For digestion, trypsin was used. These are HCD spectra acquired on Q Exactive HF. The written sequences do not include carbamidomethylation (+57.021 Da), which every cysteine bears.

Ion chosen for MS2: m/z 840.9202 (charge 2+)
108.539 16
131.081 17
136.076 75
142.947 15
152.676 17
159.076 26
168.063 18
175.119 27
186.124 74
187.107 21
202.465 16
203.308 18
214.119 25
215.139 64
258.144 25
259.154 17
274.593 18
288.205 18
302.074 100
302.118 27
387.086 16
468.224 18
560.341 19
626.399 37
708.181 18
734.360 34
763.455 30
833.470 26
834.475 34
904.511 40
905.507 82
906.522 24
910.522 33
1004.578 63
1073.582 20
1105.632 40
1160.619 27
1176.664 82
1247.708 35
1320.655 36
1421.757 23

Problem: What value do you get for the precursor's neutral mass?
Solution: 1679.826 Da, the result of (m/z minus 1.00728) times 2.

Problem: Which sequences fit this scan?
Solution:
1. NVFCSYFHGPILAR 99%

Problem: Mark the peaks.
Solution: 136.076 (imm(Y)), 186.124 (a(2)), 626.399 (y(6)), 1320.655 (y(11)), 734.360 (y(12)^2), 910.522 (y(8)), 763.455 (y(7)), 1160.619 (y(10)), 175.119 (y(1)), 214.119 (b(2)), 1073.582 (y(9))
Likely also present: SAVSSAATVASSVNSVLK (2+, m/z 839.46): 159.076 (b(2)), 258.144 (b(3)), 560.341 (y(5)), 833.470 (y(8)), 904.511 (y(9))